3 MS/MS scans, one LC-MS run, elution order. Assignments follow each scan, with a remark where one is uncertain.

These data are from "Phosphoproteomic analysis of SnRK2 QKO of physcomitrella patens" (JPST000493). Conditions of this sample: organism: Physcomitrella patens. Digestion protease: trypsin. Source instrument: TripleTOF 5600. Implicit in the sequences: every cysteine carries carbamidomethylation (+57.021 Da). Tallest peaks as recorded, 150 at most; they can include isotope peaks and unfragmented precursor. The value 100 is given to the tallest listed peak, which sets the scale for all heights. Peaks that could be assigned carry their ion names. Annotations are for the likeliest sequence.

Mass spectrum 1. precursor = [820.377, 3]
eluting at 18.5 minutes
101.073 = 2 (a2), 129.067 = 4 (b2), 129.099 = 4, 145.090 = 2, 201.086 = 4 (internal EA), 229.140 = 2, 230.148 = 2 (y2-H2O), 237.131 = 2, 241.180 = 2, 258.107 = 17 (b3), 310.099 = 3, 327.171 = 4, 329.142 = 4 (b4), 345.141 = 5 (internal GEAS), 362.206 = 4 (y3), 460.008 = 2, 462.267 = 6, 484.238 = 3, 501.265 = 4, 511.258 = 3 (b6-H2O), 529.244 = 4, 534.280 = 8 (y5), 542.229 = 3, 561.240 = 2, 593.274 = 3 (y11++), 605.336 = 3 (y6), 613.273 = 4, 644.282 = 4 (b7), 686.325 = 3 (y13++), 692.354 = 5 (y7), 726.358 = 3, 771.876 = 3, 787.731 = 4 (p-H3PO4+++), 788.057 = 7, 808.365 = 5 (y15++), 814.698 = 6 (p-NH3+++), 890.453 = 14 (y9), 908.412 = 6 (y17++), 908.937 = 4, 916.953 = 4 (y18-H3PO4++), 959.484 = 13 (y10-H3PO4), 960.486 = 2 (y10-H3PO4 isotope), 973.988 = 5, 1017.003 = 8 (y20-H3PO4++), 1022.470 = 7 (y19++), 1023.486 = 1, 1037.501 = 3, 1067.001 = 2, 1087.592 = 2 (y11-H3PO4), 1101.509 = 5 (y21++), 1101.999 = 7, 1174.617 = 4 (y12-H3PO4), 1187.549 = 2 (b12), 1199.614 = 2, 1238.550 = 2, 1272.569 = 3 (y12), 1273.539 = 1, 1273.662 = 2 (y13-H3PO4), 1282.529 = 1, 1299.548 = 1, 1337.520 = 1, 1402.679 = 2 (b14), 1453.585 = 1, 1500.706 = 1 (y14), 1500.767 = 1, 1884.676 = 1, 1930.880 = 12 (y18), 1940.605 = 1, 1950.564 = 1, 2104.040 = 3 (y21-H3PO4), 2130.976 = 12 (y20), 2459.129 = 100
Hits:
1. AGEASLDSLDEVSKS[Phospho]PTSATANTK (prob. 0.98)
Matched intensity: 49%
Residues whose order the peaks leave open: A1-G2, S8-L9, P16-T17, T20-A21, N22-K24

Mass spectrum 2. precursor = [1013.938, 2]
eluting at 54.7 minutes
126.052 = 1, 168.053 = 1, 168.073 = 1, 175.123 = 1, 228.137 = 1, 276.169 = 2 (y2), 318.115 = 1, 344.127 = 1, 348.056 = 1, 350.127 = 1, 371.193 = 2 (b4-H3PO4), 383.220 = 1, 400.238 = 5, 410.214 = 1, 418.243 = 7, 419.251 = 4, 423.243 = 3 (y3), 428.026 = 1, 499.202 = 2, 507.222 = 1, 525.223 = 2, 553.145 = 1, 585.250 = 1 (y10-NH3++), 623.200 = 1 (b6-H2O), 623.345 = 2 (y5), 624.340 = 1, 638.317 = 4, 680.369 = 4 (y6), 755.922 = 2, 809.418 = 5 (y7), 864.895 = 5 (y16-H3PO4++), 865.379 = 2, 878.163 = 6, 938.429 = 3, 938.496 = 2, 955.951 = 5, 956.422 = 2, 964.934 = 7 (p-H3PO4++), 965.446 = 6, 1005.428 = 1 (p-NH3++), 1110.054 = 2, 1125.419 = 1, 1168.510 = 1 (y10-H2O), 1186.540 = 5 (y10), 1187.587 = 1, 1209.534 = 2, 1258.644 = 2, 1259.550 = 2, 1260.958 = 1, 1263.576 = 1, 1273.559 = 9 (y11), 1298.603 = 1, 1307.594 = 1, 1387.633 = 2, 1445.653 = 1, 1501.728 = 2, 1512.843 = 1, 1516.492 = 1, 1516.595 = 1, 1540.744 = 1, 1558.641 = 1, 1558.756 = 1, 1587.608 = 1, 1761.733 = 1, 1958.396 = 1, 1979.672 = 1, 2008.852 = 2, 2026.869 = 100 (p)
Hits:
1. ISST[Phospho]GDLSTM[Oxidation]EEGSLFTR (prob. 0.55)
2. ISS[Phospho]TGDLSTM[Oxidation]EEGSLFTR (prob. 0.35)
3. IS[Phospho]STGDLSTM[Oxidation]EEGSLFTR (prob. 0.05)
Same sequence; the site is what is uncertain.

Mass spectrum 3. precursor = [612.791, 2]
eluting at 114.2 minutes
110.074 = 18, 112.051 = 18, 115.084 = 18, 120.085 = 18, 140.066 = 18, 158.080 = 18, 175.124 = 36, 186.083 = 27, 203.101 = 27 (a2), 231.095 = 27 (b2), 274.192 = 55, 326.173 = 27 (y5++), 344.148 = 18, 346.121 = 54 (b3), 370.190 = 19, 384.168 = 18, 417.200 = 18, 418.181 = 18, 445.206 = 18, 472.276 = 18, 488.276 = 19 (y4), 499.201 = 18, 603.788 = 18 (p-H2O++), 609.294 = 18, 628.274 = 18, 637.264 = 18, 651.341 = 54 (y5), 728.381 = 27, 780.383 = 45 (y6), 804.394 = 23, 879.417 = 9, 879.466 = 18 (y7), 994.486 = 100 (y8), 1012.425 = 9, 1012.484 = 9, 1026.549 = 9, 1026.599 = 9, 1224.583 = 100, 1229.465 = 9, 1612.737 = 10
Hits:
1. TEDVEYVDVR (prob. 0.99)
Matched intensity: 38%
Residues whose order the peaks leave open: T1-E2, V7-R10